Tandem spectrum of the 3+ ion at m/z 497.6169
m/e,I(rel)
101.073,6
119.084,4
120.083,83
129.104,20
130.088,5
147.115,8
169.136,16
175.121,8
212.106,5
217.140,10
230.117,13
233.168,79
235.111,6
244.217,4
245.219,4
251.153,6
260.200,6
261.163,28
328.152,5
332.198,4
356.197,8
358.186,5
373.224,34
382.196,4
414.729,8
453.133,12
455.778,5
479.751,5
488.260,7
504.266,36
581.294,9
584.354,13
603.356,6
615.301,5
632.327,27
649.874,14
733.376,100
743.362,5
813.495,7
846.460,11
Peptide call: LHMAQPPLSQQLK
Conf.: 90%
Modifications: none | Molecular formula: C66H111N19O18S | Theoretical neutral mass: 1489.8075 Da | Error: +14.3 ppm | Share of listed intensity explained: 15% | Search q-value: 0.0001 | Order not fixed by the main ion series: L1-H2, A4-Q5, P7-L8
Identified fragments:
- 147.115: y1
- 260.200: y2
- 603.356: y5
- 813.495: y7
- 455.778: y8 2+
- 251.153: b2
- 382.196: b3
- 581.294: b5
- 488.260: b9 2+
- 129.104: y1-H2O
- 130.088: y1-NH3
- 479.751: b9-NH3 2+
- 101.073: imm Q

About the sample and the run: Sample details: material: bacterial cells; medium: meat simulation medium; time: exponential growth phase. Digestion of the proteins employed trypsin. The mass spectrometer used was Q Exactive HF-X, with HCD as the fragmentation method.